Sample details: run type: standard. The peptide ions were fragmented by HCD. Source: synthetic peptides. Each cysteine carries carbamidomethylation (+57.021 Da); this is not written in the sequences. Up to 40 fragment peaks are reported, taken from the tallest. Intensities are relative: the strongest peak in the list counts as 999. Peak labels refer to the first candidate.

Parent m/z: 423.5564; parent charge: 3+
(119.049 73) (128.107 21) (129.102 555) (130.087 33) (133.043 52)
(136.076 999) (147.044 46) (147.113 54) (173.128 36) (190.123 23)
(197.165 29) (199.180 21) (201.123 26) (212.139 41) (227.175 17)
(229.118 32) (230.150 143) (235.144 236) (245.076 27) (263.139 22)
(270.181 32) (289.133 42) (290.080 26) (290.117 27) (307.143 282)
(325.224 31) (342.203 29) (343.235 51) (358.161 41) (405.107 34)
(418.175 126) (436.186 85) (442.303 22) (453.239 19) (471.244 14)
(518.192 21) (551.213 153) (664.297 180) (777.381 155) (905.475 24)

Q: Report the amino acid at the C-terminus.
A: Residue: lysine (K).

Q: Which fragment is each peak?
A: 147.113 y1 +K, 307.143 y2 +C, 436.186 y3 +E, 551.213 y4 +D, 664.297 y5 +L, 777.381 y6 +I, 905.475 y7 +K, 453.239 y7 2+, 263.139 b2 +YV, 129.102 y1-H2O, 130.087 y1-NH3, 289.133 y2-H2O, 290.117 y2-NH3, 418.175 y3-H2O, 235.144 a2, 173.128 VT-CO internal, 199.180 IL-CO internal, 201.123 VT internal, 212.139 TK-H2O internal, 227.175 IL internal, 229.118 LD internal, 230.150 TK internal, 245.076 DE internal, 290.080 EC internal, 325.224 TKI-H2O internal, 342.203 ILD internal, 343.235 TKI internal, 358.161 LDE internal, 405.107 DEC internal, 442.303 VTKI internal, 471.244 ILDE internal, 518.192 LDEC internal, 133.043 immonium C(cam), 136.076 immonium Y

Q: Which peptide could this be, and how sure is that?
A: {"YVTKILDECK": 0.99}

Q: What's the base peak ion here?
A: m/z 136.076 is labelled immonium Y, which refers to the immonium ion of tyrosine.